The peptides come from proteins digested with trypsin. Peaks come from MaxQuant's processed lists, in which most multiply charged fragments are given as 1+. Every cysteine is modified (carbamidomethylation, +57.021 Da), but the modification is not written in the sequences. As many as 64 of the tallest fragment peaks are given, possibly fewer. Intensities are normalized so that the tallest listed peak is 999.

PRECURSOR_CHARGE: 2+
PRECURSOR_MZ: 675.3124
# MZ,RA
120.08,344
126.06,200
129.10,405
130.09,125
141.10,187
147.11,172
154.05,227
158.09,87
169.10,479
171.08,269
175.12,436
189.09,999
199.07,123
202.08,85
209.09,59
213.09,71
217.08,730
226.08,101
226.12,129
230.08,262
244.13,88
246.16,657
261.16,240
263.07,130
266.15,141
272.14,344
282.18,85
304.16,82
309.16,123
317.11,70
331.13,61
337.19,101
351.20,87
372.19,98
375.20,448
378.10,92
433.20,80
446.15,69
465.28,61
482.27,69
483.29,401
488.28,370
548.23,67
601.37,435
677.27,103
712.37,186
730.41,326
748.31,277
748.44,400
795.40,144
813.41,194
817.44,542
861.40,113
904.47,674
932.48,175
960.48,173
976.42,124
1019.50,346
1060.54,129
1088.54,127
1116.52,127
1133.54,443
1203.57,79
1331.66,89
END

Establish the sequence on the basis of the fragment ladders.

From precursor m/z 675.3124 and charge 2+, the neutral mass comes to 1348.610 Da.

y-ion series, C-terminus onward, starting at 19.018 (water plus a proton):
y1 175.12: +156.10 = R
y2 246.16: +71.04 = A
y3 375.20: +129.04 = E
y4 488.28: +113.08 = L/I
y5 601.37: +113.09 = L/I
y6 730.41: +129.04 = E
y7 817.44: +87.03 = S
y8 904.47: +87.03 = S
y9 1019.50: +115.03 = D
y10 1133.54: +114.04 = N
Whole peptide (MH+) minus the last y ion: 216.08 = a gap that may be D + T, or E + S (this step gives no order)

With a proton (1.007) as the starting point, the b ladder from the N-terminus reads:
b2 217.08: +216.07 = a gap that may be D + T, or E + S (this step gives no order)
b3 331.13: +114.05 = N
b4 446.15: +115.02 = D

The steps fix (216.07 Da)NDSSELLEAR, where a mass stands for residues that they leave open. Read L as L or I.

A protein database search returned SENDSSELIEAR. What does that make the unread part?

SE weighs 216.075, for the gap of 216.07.
Whole peptide: calculated 1348.611 Da, measured 1348.610.

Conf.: very strong, 99%
Fragment annotation: y1-NH3 at 158.09, y1 at 175.12, a2 at 189.09, b2-H2O at 199.07, int(ND-CO) at 202.08, b2 at 217.08, int(ND) at 230.08, y2 at 246.16, int(NDS) at 317.11, b3 at 331.13, y3 at 375.20, b4 at 446.15, y4 at 488.28, y5 at 601.37, y6 at 730.41, y7 at 817.44, y8 at 904.47, y9 at 1019.50, y10-NH3 at 1116.52, y10 at 1133.54